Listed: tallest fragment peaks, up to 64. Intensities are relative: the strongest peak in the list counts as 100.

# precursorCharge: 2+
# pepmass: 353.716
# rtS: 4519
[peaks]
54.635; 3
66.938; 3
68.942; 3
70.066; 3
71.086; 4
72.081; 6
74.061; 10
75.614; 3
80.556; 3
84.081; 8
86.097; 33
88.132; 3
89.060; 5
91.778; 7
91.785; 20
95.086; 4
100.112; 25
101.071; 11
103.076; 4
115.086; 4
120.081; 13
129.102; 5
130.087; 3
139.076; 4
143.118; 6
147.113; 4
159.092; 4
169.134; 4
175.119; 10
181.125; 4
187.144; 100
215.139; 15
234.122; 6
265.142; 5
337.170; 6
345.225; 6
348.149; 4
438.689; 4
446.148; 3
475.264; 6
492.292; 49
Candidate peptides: no peptide assigned
Neutral mass: 705.417 Da

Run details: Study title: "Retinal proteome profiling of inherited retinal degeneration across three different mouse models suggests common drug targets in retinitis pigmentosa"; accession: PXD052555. Sample from Mus musculus. Frozen retinas ground in liquid nitrogen, lysed in SDC buffer, reduced with TCEP, alkylated with chloroacetamide, digested with Lys-C and trypsin, desalted on C18; label-free DDA LC-MS/MS on Q Exactive, MaxQuant/MaxLFQ quantification. Conditions of this sample: material: retina; genotype: Pde6b rd10 homozygous; health: retinitis pigmentosa model; time: postnatal day 38; setting: dark rearing to postnatal day 28, then cyclic light rearing for 9 days; sex: female. Peptides were generated by digestion with trypsin. Precursors were fragmented using HCD; instrument: Q Exactive.